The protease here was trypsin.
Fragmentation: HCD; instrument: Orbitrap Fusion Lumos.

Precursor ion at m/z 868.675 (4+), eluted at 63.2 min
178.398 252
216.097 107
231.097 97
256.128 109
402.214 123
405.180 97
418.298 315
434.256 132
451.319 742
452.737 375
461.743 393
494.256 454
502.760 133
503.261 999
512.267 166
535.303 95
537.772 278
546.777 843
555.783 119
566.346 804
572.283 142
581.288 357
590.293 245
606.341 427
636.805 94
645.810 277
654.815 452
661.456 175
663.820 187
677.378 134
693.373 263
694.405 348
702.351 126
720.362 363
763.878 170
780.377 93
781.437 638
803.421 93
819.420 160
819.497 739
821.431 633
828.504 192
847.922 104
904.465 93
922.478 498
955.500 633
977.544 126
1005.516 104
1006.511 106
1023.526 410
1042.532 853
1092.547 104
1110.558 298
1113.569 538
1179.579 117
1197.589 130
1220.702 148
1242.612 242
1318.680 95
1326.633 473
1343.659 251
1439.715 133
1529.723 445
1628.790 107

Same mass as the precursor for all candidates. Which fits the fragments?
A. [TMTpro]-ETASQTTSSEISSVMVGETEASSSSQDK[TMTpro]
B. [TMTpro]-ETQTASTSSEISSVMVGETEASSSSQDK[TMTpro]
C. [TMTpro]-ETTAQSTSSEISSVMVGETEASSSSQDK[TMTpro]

Answer: A
Series b and y, matched ions: 22 for A, 19 for B and 19 for C.

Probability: 0.99
Assigned peaks:
| m/z | ion |
|---|---|
| 451.319 | y1 |
| 566.346 | y2 |
| 694.405 | y3 |
| 781.437 | y4 |
| 955.500 | y6 |
| 1042.532 | y7 |
| 1113.569 | y8 |
| 1242.612 | y9 |
| 1343.659 | y10 |
| 1529.723 | y12 |
| 1628.790 | y13 |
| 434.256 | b1 |
| 535.303 | b2 |
| 606.341 | b3 |
| 693.373 | b4 |
| 821.431 | b5 |
| 922.478 | b6 |
| 1023.526 | b7 |
| 1110.558 | b8 |
| 1197.589 | b9 |
| 1326.633 | b10 |
| 1439.715 | b11 |
| 677.378 | y3-NH3 |
| 663.820 | y10-NH3^2 |
| 803.421 | b5-H2O |
| 904.465 | b6-H2O |
| 1005.516 | b7-H2O |
| 1092.547 | b8-H2O |
| 1179.579 | b9-H2O |
| 216.097 | int. SQ |
| 231.097 | int. ET |
| 405.180 | int. SSVM |
| 1006.511 | b7-H2O M+1 |